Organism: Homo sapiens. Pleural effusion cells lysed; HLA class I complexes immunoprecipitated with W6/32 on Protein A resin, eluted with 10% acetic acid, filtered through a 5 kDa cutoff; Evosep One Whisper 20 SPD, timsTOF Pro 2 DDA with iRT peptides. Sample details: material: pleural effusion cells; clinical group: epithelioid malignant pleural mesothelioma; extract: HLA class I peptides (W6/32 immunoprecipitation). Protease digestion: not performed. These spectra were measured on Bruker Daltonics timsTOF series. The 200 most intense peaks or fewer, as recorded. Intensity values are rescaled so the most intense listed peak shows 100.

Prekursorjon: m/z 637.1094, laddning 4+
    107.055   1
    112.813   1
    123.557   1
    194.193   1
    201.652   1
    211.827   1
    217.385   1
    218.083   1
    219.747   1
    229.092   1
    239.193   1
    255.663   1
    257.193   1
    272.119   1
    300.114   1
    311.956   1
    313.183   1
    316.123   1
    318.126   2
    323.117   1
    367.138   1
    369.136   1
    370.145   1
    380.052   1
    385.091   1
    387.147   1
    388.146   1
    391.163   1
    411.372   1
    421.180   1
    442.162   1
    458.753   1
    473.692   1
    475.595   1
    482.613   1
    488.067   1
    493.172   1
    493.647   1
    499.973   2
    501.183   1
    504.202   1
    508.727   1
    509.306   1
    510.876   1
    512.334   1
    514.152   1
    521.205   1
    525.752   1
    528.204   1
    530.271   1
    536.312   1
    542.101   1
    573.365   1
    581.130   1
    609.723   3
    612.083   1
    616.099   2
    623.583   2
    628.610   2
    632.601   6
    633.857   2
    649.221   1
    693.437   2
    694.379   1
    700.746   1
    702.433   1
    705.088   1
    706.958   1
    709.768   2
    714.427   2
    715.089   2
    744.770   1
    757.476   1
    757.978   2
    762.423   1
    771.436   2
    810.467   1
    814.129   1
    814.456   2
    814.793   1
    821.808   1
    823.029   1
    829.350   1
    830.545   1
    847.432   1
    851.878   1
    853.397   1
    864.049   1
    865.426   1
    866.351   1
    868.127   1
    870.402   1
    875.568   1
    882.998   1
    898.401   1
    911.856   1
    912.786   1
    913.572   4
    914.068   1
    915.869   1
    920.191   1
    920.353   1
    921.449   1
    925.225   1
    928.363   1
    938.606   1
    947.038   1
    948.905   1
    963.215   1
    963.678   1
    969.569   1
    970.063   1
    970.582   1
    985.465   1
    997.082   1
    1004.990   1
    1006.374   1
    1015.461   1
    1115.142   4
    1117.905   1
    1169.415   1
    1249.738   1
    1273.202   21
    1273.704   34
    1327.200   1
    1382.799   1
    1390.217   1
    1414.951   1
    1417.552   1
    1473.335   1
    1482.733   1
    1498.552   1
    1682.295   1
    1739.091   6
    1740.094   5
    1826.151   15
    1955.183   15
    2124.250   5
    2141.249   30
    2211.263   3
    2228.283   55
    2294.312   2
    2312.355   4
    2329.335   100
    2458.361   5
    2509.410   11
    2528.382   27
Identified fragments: 693.44 -> y11++, 757.48 -> y12++ +Q, 1739.09 -> y14 +PK, 1826.15 -> y15 +S, 913.57 -> y15++, 1955.18 -> y16 +E, 2228.28 -> y18 +SW, 2329.34 -> y19 +T, 2458.36 -> y20 +E, 318.13 -> b3 +SET, 2141.25 -> b18, 714.43 -> b18+++, 969.57 -> y16-NH3++, 2211.26 -> y18-NH3, 2312.36 -> y19-NH3, 300.11 -> b3-H2O, 387.15 -> b4-H2O, 1015.46 -> b9-NH3, 2124.25 -> b18-NH3, 632.60 -> p-H2O++++, 1273.20 -> p++, 257.19 -> internal KK, 313.18 -> internal SPK, 316.12 -> internal WE, 504.20 -> internal ETSW, 512.33 -> internal KARR, 757.98 -> y12++ 13C, 914.07 -> y15++ 13C, 970.06 -> y16-NH3++ 13C, 1273.70 -> p++ 13C, 1740.09 -> y14 13C
Candidate: SETSWESPKQIKKKKKARRET
ID confidence: 90%
Alternatives: none close
Mods: none; Molecular formula: C110H189N35O34; Theoretical neutral mass: 2544.4136 Da; Matched intensity: 75%; Source protein: Protein LYRIC (MTDH, Q86UE4); Location: 562-582